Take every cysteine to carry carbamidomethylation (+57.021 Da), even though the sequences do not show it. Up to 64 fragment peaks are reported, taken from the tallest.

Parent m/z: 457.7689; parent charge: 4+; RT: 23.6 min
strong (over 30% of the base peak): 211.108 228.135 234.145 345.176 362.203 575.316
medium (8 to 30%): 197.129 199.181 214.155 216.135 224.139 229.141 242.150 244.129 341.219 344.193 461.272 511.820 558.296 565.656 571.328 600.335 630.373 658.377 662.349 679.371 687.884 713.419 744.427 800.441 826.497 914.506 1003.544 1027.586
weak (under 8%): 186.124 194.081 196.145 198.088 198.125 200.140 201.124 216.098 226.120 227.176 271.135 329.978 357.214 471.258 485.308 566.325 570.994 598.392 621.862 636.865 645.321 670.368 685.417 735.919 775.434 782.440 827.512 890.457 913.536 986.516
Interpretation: VQIIN[Deamidated]KKLDLSNVQSK (0.98)
Mods: deamidation on N5; Elemental formula: C80H142N22O26; Precursor error: -0.0 ppm; Explained intensity: 70%; Backbone bonds with an ion: 13 of 15; Organism: Homo sapiens; Order taken from the database: V1-Q2, S15-K16
Ions assigned: 234.15: y2 | 362.20: y3 | 461.27: y4 | 575.32: y5 | 662.35: y6 | 775.43: y7 | 890.46: y8 | 1003.54: y9 | 566.33: y10++ | 630.37: y11++ | 687.88: y12++ | 744.43: y13++ | 228.14: b2 | 341.22: b3 | 216.14: y2-H2O | 344.19: y3-H2O | 345.18: y3-NH3 | 645.32: y6-NH3 | 986.52: y9-NH3 | 621.86: y11-NH3++ | 679.37: y12-NH3++ | 735.92: y13-NH3++ | 211.11: b2-NH3 | 200.14: a2 | 198.09: QS-H2O internal | 199.18: II-CO internal | 201.12: LS internal | 214.16: QI-CO internal | 216.10: QS internal | 227.18: II internal | 242.15: QI internal | 244.13: N[Deamidated]K internal | 357.21: IN[Deamidated]K internal | 485.31: IN[Deamidated]KK internal

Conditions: The sample was obtained from Homo sapiens. The study asks how tau filament core structure and phosphorylation of the disordered fuzzy coat affect tau seeding in primary neurons and mice. For the proteomics part, tau was phosphorylated in vitro with single kinases (CK1 delta, GSK3 beta, SAPK4) or a combination of all three. Excised gel bands were analysed by LC-MS/MS to map phosphorylation sites against untreated tau, with one run per treatment. Sample conditions: treatment: GSK3 beta + SAPK4 (MAPK13) + CK1 delta kinases. Cleaved with trypsin. MS/MS on Orbitrap Exploris 480, fragmentation by HCD.